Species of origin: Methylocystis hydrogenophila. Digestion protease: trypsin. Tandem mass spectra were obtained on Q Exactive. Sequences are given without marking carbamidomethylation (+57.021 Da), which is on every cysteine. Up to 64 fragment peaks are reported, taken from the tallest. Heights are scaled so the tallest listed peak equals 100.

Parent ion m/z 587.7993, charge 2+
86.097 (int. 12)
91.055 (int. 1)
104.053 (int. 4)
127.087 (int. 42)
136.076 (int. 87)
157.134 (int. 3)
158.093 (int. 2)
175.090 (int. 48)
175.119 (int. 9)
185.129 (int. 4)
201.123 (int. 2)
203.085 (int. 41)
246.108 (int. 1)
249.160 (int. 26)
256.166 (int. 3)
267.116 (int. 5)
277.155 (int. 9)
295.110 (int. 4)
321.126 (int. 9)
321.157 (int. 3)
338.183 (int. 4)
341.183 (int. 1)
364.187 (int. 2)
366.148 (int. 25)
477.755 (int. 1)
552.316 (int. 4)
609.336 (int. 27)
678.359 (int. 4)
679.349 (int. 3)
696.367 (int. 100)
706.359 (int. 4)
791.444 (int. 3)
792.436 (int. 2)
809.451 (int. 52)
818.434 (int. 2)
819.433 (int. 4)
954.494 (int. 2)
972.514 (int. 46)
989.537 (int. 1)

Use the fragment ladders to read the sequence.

Precursor m/z 587.7993, charge 2+, neutral mass 1173.584 Da.

The y series is read from the C-terminus and starts from water plus a proton (19.018):
y1 175.119: +156.101 = R
y2 338.183: +163.064 = Y
y4 552.316: +214.133 = tentatively L/I + T, order unknown
y5 609.336: +57.020 = G
y6 696.367: +87.031 = S
y7 809.451: +113.084 = L/I
y8 972.514: +163.063 = Y
Spacing between the final y ion and MH+: 202.08 = tentatively A + M, or D + S, or T + T, order unknown

b series, N-terminal residue first, counted from a proton (1.007):
b2 203.085: +202.078 = tentatively A + M, or D + S, or T + T, order unknown
b3 366.148: +163.063 = Y

The steps fix [202.078 Da]YLSG[214.133 Da]YR, where a mass stands for residues that they leave open. Leu and Ile weigh the same, so both are written L.

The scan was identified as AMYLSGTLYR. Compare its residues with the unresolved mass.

AM weighs 202.078, for the gap of 202.078.
TL weighs 214.132, for the gap of 214.133.
Calculated mass 1173.585 Da; observed 1173.584 Da.

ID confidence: confident
Peak labels:
| m/z | ion |
|---|---|
| 86.097 | immonium L/I |
| 104.053 | immonium M |
| 136.076 | immonium Y |
| 158.093 | y1-NH3 |
| 175.090 | a2 |
| 175.119 | y1 |
| 201.123 | internal LS |
| 203.085 | b2 |
| 246.108 | internal SGT |
| 249.160 | internal YL-CO |
| 267.116 | internal MY-CO |
| 277.155 | internal YL |
| 295.110 | internal MY |
| 321.157 | y2-NH3 |
| 338.183 | y2 |
| 364.187 | internal YLS |
| 366.148 | b3 |
| 477.755 | y8-H2O++ |
| 552.316 | y4 |
| 609.336 | y5 |
| 678.359 | y6-H2O |
| 696.367 | y6 |
| 791.444 | y7-H2O |
| 809.451 | y7 |
| 972.514 | y8 |